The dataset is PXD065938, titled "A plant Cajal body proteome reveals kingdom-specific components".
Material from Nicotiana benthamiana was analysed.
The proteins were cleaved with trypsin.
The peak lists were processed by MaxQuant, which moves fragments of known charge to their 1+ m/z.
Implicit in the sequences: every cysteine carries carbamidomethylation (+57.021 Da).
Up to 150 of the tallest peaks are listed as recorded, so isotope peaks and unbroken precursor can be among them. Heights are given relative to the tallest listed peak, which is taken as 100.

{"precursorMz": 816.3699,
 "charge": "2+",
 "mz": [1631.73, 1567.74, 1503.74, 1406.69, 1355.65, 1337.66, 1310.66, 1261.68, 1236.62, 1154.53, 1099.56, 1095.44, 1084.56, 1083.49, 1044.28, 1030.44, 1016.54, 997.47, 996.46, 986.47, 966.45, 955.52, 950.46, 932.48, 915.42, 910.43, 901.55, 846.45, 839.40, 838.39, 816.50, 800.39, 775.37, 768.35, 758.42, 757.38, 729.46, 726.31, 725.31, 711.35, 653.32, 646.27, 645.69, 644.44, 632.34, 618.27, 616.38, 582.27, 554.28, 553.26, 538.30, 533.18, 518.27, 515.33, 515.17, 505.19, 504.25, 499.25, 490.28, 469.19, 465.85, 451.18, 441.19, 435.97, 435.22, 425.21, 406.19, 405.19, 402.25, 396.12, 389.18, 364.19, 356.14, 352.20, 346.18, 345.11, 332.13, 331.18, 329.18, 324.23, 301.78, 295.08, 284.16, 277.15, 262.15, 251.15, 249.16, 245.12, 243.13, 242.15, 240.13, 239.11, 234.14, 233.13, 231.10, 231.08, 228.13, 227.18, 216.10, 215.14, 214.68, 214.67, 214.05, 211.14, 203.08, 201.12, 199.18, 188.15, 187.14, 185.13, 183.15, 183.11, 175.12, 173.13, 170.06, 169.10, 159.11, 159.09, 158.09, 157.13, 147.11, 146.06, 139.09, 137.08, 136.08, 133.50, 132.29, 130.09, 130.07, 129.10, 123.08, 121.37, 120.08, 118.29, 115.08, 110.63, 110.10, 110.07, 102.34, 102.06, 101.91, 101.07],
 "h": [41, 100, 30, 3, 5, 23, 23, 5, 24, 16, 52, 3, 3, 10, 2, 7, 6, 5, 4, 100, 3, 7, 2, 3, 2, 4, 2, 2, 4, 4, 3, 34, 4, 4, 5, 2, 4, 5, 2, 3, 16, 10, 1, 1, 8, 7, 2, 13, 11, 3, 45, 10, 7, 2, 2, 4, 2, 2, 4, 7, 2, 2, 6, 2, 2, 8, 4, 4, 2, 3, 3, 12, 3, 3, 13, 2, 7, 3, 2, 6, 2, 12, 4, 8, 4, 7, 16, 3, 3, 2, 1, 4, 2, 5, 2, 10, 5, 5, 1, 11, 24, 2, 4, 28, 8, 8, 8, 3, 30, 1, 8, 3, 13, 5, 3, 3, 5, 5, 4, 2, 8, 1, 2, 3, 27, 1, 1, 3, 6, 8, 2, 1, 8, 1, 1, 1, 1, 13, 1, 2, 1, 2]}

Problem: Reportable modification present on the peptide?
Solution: Yes; oxidation on M1 and oxidation on M2.

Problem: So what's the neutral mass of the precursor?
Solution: A neutral mass of 1630.725 Da follows from (m/z − 1.00728) × 2.

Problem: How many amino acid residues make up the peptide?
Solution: Its length is 12 residues.

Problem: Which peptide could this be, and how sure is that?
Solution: M[Oxidation]M[Oxidation]THLWFDLYSR
P(correct): 99%
Could also be: nothing close

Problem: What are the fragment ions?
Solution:
- H immonium, 110.07
- F immonium, 120.08
- Y immonium, 136.08
- Y immonium 13C, 137.08
- y1-NH3, 158.09
- W immonium, 159.09
- y1, 175.12
- b2-CH4SO, 231.08
- y2-NH3, 245.12
- y2, 262.15
- b2, 295.08
- b3-CH4SO, 332.13
- internal LYS-H2O, 346.18
- internal THL, 352.20
- internal LYS, 364.19
- b3, 396.12
- y3, 425.21
- b4-CH4SO, 469.19
- a4, 505.19
- b4-H2O, 515.17
- b4, 533.18
- y4, 538.30
- b5-CH4SO, 582.27
- a5, 618.27
- b5, 646.27
- y5, 653.32
- b6-CH4SO, 768.35
- y6, 800.39
- b7-CH4SO, 915.42
- y7, 986.47
- b8-CH4SO, 1030.44
- y8, 1099.56
- y9, 1236.62
- y10, 1337.66
- precursor, 1631.73

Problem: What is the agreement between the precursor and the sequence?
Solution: Computed m/z 816.3709, giving -1.2 ppm error.